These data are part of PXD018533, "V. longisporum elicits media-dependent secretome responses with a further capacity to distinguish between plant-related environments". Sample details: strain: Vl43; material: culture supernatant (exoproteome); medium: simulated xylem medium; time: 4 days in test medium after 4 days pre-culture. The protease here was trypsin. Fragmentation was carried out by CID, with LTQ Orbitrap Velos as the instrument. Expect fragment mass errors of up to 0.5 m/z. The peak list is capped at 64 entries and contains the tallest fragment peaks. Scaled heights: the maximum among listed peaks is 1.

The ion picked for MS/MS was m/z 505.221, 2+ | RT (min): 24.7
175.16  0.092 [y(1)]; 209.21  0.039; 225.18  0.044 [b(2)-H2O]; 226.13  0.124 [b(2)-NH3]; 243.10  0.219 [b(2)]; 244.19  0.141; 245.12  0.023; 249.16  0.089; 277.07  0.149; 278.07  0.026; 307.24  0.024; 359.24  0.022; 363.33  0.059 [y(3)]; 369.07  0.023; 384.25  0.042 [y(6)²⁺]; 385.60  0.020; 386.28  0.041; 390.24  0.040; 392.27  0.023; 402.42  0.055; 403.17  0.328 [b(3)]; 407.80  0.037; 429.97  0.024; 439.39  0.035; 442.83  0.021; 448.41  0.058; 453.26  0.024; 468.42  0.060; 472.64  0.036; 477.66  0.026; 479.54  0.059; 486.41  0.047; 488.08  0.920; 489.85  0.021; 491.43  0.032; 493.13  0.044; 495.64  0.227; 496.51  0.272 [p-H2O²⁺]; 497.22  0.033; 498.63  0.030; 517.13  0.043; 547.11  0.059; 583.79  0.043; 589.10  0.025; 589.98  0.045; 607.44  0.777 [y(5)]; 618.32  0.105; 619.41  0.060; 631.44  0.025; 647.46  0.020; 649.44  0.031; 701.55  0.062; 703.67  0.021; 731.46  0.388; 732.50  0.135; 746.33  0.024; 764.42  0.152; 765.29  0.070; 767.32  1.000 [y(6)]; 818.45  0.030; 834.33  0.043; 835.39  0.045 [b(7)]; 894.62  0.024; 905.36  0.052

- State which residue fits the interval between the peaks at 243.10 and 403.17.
  The spacing comes out at 160.07. That corresponds to cysteine (C) with carbamidomethylation, residue mass 160.03.

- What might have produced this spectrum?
  NQC[+57.0215]PFGMR (0.98)